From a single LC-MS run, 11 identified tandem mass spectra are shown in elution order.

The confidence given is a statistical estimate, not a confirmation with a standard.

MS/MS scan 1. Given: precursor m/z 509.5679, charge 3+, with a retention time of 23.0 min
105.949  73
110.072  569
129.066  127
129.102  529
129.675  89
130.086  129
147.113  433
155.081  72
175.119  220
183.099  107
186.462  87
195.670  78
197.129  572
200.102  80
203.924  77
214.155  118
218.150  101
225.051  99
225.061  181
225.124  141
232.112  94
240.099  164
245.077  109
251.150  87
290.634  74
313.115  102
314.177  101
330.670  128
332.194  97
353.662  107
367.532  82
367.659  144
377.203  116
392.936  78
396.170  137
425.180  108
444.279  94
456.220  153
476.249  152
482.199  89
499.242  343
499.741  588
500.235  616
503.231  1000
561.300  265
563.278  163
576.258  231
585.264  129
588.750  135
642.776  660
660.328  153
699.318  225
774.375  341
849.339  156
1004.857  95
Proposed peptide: QLDEEHGGPSGSGGAK isolated at M+1 (99%)
Molecular formula: C61H96N20O26
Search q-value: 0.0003
Assigned peaks: precursor-H2O+++ (503.23), y14++ (642.78), immonium H (110.07), y1-H2O+ (129.10), y1+ (147.11), y10+ (774.38), y13-H2O++ (576.26), y15++ (699.32), y7+ (563.28), b8-NH3+ (849.34), y11++ (456.22), y8+ (660.33), y6+ (476.25), b6-H2O++ (367.66), b2-NH3+ (225.12), b7-H2O++ (396.17), b12-H2O++ (588.75), y1-NH3+ (130.09), y13++ (585.26), y8++ (330.67), internal GA (129.07), a2+ (214.16), internal DE (245.08), y2+ (218.15), y4+ (332.19), internal GP (155.08)

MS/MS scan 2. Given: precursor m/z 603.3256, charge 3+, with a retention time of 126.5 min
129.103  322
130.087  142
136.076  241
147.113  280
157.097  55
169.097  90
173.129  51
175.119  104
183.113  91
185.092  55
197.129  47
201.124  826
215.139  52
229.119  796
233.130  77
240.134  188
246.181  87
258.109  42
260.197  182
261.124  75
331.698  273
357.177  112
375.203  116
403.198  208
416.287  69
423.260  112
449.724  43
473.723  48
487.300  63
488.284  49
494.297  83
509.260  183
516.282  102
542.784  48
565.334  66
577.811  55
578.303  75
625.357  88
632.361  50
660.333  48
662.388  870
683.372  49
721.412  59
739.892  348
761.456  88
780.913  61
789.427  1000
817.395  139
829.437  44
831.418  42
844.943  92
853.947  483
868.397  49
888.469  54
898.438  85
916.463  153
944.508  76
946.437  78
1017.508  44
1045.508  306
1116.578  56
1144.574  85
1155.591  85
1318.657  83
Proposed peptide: VEVNDRQGFVPAAYIK isolated at M+2 (99%)
Molecular formula: C82H128N22O24
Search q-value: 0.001
Assigned peaks: y14++ (789.43), y6+ (662.39), a2+ (201.12), b2+ (229.12), y15++ (853.95), y13++ (739.89), y1-H2O+ (129.10), b9+ (1045.51), y1+ (147.11), y6++ (331.70), immonium Y (136.08), internal PAAY (403.20), internal PAA (240.13), y2+ (260.20), y1-NH3+ (130.09), y3+ (423.26), internal PAAYI (516.28), y15-H2O++ (844.94), internal PA (169.10), y11++ (625.36), y7+ (761.46), b10+ (1144.57), b8+ (898.44), y4+ (494.30), y5+ (565.33), y14-NH3++ (780.91), a10+ (1116.58), internal VP (197.13), a9+ (1017.51), b8++ (449.72)

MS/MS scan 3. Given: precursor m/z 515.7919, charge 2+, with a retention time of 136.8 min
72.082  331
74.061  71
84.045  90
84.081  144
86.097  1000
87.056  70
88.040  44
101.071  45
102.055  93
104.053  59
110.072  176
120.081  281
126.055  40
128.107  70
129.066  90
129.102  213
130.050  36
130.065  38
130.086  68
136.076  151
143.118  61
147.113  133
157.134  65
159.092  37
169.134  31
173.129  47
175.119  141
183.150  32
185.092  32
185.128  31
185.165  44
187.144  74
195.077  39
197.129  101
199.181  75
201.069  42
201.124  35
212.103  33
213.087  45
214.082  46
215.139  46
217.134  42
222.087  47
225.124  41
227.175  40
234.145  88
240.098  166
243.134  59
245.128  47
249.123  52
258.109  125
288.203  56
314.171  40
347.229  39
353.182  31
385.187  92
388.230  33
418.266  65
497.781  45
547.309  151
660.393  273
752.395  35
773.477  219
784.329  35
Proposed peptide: [+42.0106]-NTLIEALSK (85%)
Molecular formula: C45H79N11O16
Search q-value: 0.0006
Assigned peaks: immonium L/I (86.10), y6+ (660.39), y7+ (773.48), y1-H2O+ (129.10), b2-H2O+ (240.10), y5+ (547.31), immonium K-NH3 (84.08), y1+ (147.11), b2+ (258.11), internal TL-H2O (197.13), immonium E (102.06), immonium E-H2O (84.05), a1+ (129.07), y2+ (234.15), internal LI-CO (199.18), internal TL-CO (187.14), immonium T (74.06), immonium N (87.06), y1-NH3+ (130.09), internal AL-CO (157.13), y4+ (418.27), internal IE (243.13), internal TL (215.14), internal IE-H2O (225.12), internal IEA (314.17), internal LI (227.18), y3+ (347.23), y4-NH3++ (201.12), b3-H2O+ (353.18), internal AL (185.13)

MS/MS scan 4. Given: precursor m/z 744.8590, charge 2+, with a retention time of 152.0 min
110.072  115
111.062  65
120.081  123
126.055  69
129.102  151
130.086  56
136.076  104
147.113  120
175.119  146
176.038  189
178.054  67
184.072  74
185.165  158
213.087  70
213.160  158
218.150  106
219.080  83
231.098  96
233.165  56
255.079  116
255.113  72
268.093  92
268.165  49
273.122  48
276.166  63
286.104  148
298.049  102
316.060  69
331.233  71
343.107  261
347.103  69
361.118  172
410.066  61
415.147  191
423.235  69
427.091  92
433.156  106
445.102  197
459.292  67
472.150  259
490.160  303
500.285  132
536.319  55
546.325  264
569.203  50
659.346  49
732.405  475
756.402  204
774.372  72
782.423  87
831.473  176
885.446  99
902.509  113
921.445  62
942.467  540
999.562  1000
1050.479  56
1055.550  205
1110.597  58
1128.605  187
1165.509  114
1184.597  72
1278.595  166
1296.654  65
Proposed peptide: DSTELGEGYLFTR isolated at M+1 (99%)
Molecular formula: C65H98N16O24
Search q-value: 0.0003
Assigned peaks: y8+ (942.47), y9+ (1055.55), y6+ (756.40), b4-H2O+ (415.15), b3-H2O+ (286.10), y1+ (175.12), immonium F (120.08), b4+ (433.16), immonium Y (136.08), y7+ (885.45), y10+ (1184.60), y3+ (423.24), y2+ (276.17), y4+ (536.32)

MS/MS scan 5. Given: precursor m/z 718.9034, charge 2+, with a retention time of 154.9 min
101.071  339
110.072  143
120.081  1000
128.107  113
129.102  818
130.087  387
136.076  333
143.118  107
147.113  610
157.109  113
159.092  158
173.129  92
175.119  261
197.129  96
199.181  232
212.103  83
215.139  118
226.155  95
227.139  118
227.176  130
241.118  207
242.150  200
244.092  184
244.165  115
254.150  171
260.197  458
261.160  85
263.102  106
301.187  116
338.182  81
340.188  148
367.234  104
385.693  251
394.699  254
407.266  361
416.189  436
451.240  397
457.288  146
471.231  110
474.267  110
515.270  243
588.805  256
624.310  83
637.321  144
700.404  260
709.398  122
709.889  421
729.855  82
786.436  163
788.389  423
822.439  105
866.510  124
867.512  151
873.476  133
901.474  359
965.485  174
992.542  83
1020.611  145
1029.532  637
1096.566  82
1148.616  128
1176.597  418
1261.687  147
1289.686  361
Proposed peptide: RSGDISTALQFLK isolated at M+1 (99%)
Molecular formula: C63H106N18O20
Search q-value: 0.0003
Assigned peaks: immonium F (120.08), y1-H2O+ (129.10), b10+ (1029.53), y1+ (147.11), y2+ (260.20), b4+ (416.19), b8+ (788.39), precursor-NH3++ (709.89), b11+ (1176.60), b9++ (451.24), y1-NH3+ (130.09), y3+ (407.27), b12+ (1289.69), b9+ (901.47), immonium Q (101.07), b11++ (588.81), b8++ (394.70), b8-H2O++ (385.69), b10++ (515.27), internal LQ (242.15), y12-H2O+ (1261.69), y9+ (1020.61), a9+ (873.48), precursor-H2O++ (709.40), internal FL (261.16)

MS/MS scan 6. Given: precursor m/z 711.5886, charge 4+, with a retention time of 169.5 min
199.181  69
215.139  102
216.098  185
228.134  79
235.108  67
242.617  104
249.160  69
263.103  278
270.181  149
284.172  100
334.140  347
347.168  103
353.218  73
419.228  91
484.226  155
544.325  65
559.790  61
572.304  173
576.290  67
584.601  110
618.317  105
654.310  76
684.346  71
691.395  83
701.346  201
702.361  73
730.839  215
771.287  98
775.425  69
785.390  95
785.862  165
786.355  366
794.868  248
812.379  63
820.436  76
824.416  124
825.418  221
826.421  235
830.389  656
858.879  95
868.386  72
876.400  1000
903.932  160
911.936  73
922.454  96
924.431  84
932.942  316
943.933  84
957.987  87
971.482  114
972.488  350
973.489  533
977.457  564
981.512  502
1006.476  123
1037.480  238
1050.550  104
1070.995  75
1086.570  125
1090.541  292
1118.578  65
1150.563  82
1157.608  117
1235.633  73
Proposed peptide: KGADSLEEFLYQC[+125.0477]NHPVTSIHGDR isolated at M+2 (99%)
Molecular formula: C123H185N35O41S
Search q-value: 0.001
Assigned peaks: y14++ (876.40), b8+ (830.39), b9+ (977.46), y9+ (981.51), y13-NH3++ (786.36), y15++ (932.94), b10+ (1090.54), y13++ (794.87), y12++ (730.84), b7+ (701.35), b6+ (572.30), y13-H2O++ (785.86), y4+ (484.23), y16++ (1006.48), y14+++ (584.60), y4++ (242.62), y3+ (347.17), y7+ (785.39), y15-NH3++ (924.43), y17++ (1071.00), y6+ (684.35), y10+ (1118.58), b8-H2O+ (812.38), y10++ (559.79)

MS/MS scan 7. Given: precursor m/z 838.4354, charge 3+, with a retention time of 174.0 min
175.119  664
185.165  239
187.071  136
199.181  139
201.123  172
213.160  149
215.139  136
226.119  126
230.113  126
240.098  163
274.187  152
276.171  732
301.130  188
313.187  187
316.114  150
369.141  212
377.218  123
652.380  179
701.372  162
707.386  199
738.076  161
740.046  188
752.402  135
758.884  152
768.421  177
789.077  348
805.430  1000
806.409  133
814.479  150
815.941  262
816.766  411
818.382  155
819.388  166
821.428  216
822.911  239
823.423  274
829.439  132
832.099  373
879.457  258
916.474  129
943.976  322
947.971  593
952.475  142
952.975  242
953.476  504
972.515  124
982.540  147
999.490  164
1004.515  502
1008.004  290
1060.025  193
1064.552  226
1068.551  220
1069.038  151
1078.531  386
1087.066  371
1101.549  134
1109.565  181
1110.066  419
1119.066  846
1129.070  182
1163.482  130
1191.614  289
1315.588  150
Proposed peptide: FKTQLGELM[+15.9949]EKLEQNGTNFIR isolated at M+1 (99%)
Molecular formula: C110H178N30O35S
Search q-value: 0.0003
Assigned peaks: y19++ (1119.07), b2+ (276.17), y1+ (175.12), y16++ (947.97), y17++ (1004.52), y19-H2O++ (1110.07), precursor-CH4SO+++ (816.77), y9+ (1078.53), precursor-H2O+++ (832.10), y19-CH4SO++ (1087.07), y20+++ (789.08), y10+ (1191.61), b9+ (1064.55), y18++ (1068.55), y7+ (821.43), y6+ (707.39), y18-NH3++ (1060.03), y17-CH4SO++ (972.52), b3+ (377.22)

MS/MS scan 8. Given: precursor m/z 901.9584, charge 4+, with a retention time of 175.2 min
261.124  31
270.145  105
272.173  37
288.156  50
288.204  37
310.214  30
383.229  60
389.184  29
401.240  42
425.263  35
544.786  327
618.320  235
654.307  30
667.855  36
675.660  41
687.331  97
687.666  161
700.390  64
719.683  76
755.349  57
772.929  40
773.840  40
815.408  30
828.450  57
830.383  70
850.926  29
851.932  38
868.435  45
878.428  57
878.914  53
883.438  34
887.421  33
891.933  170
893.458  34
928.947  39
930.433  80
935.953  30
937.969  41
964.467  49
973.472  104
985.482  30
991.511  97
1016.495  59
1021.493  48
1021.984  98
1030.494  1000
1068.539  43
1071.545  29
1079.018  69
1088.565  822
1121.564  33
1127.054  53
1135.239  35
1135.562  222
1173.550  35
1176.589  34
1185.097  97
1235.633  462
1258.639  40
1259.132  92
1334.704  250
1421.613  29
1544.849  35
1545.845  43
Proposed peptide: LSSILNDEVHQQHQASSANPLVFPYQFQHLR isolated at M+1 (99%)
Molecular formula: C161H243N47O48
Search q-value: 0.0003
Assigned peaks: b19++ (1030.49), y8+ (1088.57), y9+ (1235.63), y8++ (544.79), y10+ (1334.70), y9++ (618.32), b21++ (1135.56), b19+++ isotope (687.67), b3-H2O+ (270.15), b18++ (973.47), b19-NH3++ (1021.98), y7+ (991.51), b22++ (1185.10), b19+++ (687.33), b23++ isotope (1259.13), b20+++ (719.68), b20++ (1079.02), y5+ (700.39), b4-H2O+ (383.23), y6+ (828.45), b21-NH3++ (1127.05), b3+ (288.16), b18-H2O++ (964.47), b19-H2O++ (1021.49), y27+++ (1068.54), y12+ isotope (1545.85), b4+ (401.24), b23++ (1258.64), y12++ (772.93), b17-H2O++ (928.95), y2+ (288.20), y10++ (667.86), y3+ (425.26), y12+ (1544.85), y29+++ (1135.24), b22-NH3++ (1176.59), internal PY (261.12), b14++ (815.41), internal PLV (310.21), b15++ (850.93), y8-NH3+ (1071.55), internal PYQ (389.18)

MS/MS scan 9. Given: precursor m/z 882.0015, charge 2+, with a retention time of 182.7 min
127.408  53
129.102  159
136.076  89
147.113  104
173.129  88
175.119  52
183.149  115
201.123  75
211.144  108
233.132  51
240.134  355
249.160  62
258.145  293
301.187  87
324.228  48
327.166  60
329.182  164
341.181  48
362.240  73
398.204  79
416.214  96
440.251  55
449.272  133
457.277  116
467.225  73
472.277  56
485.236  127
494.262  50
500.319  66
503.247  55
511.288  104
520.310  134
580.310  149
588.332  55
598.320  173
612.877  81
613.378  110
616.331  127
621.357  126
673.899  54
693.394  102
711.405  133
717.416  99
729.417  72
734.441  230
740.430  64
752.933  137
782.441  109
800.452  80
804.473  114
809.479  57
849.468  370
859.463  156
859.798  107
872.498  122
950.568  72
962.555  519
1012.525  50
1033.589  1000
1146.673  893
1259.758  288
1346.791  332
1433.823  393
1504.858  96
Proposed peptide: GSLASSLLALDLTASSKK isolated at M+1 (99%)
Molecular formula: C76H136N20O27
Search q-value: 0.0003
Assigned peaks: y10+ (1033.59), y11+ (1146.67), y9+ (962.56), y14+ (1433.82), y8+ (849.47), b3-H2O+ (240.13), y13+ (1346.79), b3+ (258.15), y12+ (1259.76), y7+ (734.44), b7-H2O+ (598.32), b4+ (329.18), y1-H2O+ (129.10), y15++ (752.93), y5+ (520.31), y4+ (449.27), b8-H2O+ (711.41), b7+ (616.33), b6-H2O+ (485.24), y6+ (621.36), precursor-H2O++ (872.50), b9-H2O+ (782.44), y1+ (147.11), y14++ (717.42), y15+ (1504.86), b5+ (416.21), internal SL-CO (173.13), a4+ (301.19), b9+ (800.45), b5-H2O+ (398.20), internal SL (201.12), y3+ (362.24), b8+ (729.42), y16++ (809.48), a7+ (588.33), b6+ (503.25), y13++ (673.90)

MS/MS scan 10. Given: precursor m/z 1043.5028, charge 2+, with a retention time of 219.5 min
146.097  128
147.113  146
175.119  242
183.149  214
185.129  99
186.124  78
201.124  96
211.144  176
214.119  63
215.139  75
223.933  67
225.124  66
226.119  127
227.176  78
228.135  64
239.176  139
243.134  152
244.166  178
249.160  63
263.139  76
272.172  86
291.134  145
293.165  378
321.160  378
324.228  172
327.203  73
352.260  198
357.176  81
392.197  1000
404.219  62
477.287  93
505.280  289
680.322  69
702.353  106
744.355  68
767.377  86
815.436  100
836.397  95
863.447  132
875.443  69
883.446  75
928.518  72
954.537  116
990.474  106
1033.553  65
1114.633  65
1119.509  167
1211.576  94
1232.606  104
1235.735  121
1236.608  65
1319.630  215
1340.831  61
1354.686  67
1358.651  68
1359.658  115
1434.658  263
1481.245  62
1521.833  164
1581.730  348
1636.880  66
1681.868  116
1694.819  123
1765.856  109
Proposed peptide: [+26.0157]-FFALFDSLEDEQISSSPK (85%)
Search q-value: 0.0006
Assigned peaks: b3+ (392.20), a2+ (293.17), b2+ (321.16), b13+ (1581.73), b4+ (505.28), y13+ (1434.66), y12+ (1319.63), y2+ (244.17), y10+ (1119.51), internal LE (243.13), y1+ (147.11), a1+ (146.10), y15+ (1694.82), y16+ (1765.86), y9+ (990.47), y11+ (1232.61), internal AL (185.13), internal SL (201.12), b7-H2O+ (836.40), b10+ (1211.58), a4+ (477.29), b6+ (767.38), internal LE-CO (215.14), y8+ (875.44), internal LE-H2O (225.12)

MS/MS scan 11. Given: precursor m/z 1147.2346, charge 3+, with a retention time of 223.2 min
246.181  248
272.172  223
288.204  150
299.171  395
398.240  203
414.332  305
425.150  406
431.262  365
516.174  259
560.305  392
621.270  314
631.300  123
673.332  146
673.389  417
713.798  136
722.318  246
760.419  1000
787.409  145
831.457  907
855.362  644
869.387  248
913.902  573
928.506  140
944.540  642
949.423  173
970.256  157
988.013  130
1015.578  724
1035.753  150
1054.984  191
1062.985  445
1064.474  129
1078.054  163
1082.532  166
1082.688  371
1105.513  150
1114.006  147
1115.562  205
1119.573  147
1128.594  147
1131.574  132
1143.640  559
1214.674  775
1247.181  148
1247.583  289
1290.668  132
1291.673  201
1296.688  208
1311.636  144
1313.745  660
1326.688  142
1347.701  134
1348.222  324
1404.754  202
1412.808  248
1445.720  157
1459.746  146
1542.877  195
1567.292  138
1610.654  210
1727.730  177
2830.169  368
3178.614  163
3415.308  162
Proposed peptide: GYGM[+15.9949]PVTFTC[+125.0477]DIDSVVAQVVAQALASLEGQVK isolated at M+2 (98%)
Molecular formula: C151H241N37O50S2
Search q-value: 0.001
Assigned peaks: y7+ (760.42), y8+ (831.46), y12+ (1214.67), y10+ (1015.58), y13+ (1313.75), y9+ (944.54), y11+ (1143.64), y6+ (673.39), b4+ (425.15), internal VAQ (299.17), y5+ (560.31), y4+ (431.26), b6+ (621.27), y14+ (1412.81), y2+ (246.18), b8+ (869.39), b7+ (722.32), b14-H2O+ (1610.65), internal VVAQ (398.24), b15+ (1727.73)

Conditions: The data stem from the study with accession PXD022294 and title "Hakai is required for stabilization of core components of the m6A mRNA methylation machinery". organism=Drosophila melanogaster. Sample conditions: strain: S2R+; material: cells; genotype: control knockdown (lacZ dsRNA). Proteolysis was carried out with trypsin. Note that the data were acquired on Q Exactive Plus with HCD fragmentation.